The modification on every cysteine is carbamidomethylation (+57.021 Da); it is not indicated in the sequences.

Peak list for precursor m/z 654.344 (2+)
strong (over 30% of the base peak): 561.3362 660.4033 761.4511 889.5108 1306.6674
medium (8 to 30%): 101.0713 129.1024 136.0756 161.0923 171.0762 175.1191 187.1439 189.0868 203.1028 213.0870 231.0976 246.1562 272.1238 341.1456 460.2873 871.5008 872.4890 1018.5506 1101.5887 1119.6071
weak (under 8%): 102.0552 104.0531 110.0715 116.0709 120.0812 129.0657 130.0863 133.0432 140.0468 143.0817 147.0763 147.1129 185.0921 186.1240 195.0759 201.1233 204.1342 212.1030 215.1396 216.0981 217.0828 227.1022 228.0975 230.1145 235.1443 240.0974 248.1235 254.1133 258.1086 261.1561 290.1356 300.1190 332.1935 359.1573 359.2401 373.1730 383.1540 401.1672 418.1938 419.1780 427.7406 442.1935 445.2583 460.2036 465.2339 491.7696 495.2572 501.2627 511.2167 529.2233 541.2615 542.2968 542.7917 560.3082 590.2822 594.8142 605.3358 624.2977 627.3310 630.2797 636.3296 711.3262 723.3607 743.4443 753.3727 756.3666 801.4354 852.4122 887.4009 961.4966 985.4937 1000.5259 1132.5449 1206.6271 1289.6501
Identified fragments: 101.0713 [imm. Q] | 102.0552 [imm. E] | 161.0923 [a_2] | 171.0762 [b_2-H2O] | 175.1191 [y_1] | 185.0921 [internal-TT-H2O] | 187.1439 [internal-TL-CO] | 189.0868 [b_2] | 201.1233 [internal-TV] | 203.1028 [internal-TT] | 212.1030 [internal-QT-H2O] | 213.0870 [internal-TE-H2O] | 215.1396 [internal-TL] | 230.1145 [internal-QT] | 231.0976 [internal-TE] | 240.0974 [internal-EQ-H2O] | 246.1562 [y_2] | 258.1086 [internal-EQ] | 272.1238 [b_3-H2O] | 290.1356 [b_3] | 341.1456 [internal-TEQ-H2O] | 359.1573 [internal-TEQ] | 359.2401 [y_3] | 401.1672 [b_4-H2O] | 419.1780 [b_4] | 445.2583 [y_8^2+] | 460.2036 [internal-TEQT] | 460.2873 [y_4] | 501.2627 [y_9-NH3^2+] | 529.2233 [b_5-H2O] | 560.3082 [y_10^2+] | 561.3362 [y_5] | 594.8142 [y_11-H2O^2+] | 660.4033 [y_6] | 743.4443 [y_7-H2O] | 761.4511 [y_7] | 871.5008 [y_8-H2O] | 872.4890 [y_8-NH3] | 889.5108 [y_8] | 1018.5506 [y_9] | 1101.5887 [y_10-H2O] | 1119.6071 [y_10] | 1206.6271 [y_11]
Peptide call: TSTEQTVTTLAR
Certainty: very strong
Competing matches: n/a
Modifications: none | Formula: C53H94N16O22 | Share of listed intensity explained: 67% | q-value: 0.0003 | Protein: Uncharacterized protein (NEMVEDRAFT_v1g244012, A7SAP7) | Protein positions: 188-199 | Precursor neutral mass: 1306.673 Da

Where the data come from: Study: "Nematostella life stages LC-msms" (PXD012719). The sample is from Nematostella vectensis. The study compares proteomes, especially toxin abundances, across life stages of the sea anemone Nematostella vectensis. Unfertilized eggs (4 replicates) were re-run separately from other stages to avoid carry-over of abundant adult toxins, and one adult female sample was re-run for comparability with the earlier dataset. Peptides were produced with trypsin as the protease. The instrument used was Q Exactive. Peaks come from MaxQuant's processed lists, in which most multiply charged fragments are given as 1+.